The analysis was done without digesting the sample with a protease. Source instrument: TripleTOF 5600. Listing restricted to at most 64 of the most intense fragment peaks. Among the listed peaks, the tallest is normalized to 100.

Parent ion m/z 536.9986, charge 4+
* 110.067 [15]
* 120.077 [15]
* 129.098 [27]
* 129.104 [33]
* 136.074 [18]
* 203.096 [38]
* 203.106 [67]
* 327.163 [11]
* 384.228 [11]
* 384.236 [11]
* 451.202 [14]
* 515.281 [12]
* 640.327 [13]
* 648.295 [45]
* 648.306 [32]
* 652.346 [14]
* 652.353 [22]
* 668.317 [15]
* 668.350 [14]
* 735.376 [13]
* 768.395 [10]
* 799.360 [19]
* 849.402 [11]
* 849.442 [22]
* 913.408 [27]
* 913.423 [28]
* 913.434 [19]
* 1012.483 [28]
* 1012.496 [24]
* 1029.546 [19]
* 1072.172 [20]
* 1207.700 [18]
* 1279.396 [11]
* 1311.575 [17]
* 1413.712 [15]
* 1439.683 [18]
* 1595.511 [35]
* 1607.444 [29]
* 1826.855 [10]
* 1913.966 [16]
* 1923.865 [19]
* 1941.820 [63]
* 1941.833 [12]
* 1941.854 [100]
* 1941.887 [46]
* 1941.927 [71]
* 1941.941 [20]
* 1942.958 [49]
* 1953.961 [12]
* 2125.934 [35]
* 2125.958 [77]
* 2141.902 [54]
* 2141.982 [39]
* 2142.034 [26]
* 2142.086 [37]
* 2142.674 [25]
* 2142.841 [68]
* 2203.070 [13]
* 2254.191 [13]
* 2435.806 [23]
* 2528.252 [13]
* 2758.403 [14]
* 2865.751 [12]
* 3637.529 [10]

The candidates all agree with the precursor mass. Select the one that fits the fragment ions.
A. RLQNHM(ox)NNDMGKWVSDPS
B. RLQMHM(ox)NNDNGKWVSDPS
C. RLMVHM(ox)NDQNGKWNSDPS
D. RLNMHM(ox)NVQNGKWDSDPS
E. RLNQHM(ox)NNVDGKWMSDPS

Candidate D: RLNMHM(ox)NVQNGKWDSDPS.

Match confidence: strong
Next best: RLNM(ox)HMNVQNGKWDSDPS [very weak]
Peak labels (top candidate):
mz,ion
203.106,y2
384.236,b3
515.281,b4
648.295,b16^3
652.346,b5
735.376,b6-CH4SO
799.360,b6
913.408,b7
1012.483,b8
1311.575,b11
1439.683,b12